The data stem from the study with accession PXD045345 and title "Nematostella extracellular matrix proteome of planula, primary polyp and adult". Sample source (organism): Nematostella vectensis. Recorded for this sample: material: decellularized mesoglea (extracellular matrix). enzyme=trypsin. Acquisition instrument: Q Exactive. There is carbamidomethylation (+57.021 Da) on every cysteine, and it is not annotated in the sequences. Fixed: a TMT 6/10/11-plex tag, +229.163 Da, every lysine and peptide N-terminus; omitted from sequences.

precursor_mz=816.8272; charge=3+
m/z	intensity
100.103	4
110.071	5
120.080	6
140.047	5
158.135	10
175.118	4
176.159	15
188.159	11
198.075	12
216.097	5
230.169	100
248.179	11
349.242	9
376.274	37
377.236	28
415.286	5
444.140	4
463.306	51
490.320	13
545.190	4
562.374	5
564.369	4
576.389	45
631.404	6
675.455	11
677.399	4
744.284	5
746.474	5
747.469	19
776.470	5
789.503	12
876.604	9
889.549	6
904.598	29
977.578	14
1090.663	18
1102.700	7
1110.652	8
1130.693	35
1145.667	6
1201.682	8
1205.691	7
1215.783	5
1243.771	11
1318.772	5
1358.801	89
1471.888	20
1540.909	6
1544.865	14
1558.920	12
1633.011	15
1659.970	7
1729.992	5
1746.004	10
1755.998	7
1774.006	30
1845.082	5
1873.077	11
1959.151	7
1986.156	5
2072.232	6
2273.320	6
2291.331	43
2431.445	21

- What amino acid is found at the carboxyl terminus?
  Lysine (K).

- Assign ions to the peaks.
  120.080 imm F
216.097 int TN
230.169 tag ion
349.242 a1
376.274 y1
377.236 b1
415.286 int GK
463.306 y2
490.320 b2
576.389 y3
675.455 y4
789.503 y5
876.604 a4
904.598 b4
977.578 y7
1090.663 y8
1102.700 a6
1130.693 b6
1205.691 y9
1215.783 a7
1243.771 b7
1318.772 y10
1358.801 b8
1471.888 b9
1540.909 b10-H2O
1544.865 y12
1558.920 b10
1659.970 b11
1746.004 a12
1755.998 b12-H2O
1774.006 b12
1845.082 a13
1873.077 b13
1959.151 y14
1986.156 b14
2072.232 y15

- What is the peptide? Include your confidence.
  FIGKPEIDLSTNVISK
Reliability: 99%

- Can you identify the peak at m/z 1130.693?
  For m/z 1130.693, the assignment is b6: the first 6 residues (FIGKPE), charge 1+.